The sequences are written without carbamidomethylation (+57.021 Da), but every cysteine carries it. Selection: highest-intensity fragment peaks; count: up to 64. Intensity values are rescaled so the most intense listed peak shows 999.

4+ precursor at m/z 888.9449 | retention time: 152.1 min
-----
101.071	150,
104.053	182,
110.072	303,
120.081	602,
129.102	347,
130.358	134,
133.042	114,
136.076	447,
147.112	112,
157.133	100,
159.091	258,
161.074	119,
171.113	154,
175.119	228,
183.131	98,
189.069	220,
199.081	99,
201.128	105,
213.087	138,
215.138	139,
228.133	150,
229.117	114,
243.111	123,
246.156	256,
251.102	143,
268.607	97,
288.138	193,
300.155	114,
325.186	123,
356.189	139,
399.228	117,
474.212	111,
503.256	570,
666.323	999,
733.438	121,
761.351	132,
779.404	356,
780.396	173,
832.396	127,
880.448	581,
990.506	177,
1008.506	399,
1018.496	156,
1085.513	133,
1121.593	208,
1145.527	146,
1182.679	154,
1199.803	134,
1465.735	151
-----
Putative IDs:
1. GMVWNTDLVETLELQNLMLCALQTIYGAEAR 0.90
Calculated mass: 3551.7462 Da; Error: +1.2 ppm; Bonds covered: 13 of 30; Protein match: Succinate dehydrogenase [ubiquinone] flavoprotein subunit, mitochondrial (Sdha, Q8K2B3); Residues the ladder does not order: G1-M2, N5-E10, T11-M18, L19-A21, G27-E29
Fragment matches: y6 at 666.32, y8 at 880.45, y5 at 503.26, Y immonium at 136.08, y9 at 1008.51, y7 at 779.40, W immonium at 159.09, y2 at 246.16, y1 at 175.12, b2 at 189.07, y10 at 1121.59, b3 at 288.14, M immonium at 104.05, y9-H2O at 990.51, y13 at 1465.74, Q immonium at 101.07, internal NL at 228.13, b10 at 1145.53, internal LQN at 356.19, internal TL at 215.14, a2 at 161.07, C(cam) immonium at 133.04, internal DL at 229.12, b4 at 474.21

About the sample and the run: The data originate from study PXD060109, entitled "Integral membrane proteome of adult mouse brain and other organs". The sample analysed here came from Mus musculus. The sample: genotype: wild type; material: heart; extract: integral membrane fraction (carbonate-extracted); time: adult. Digestion of the proteins employed trypsin.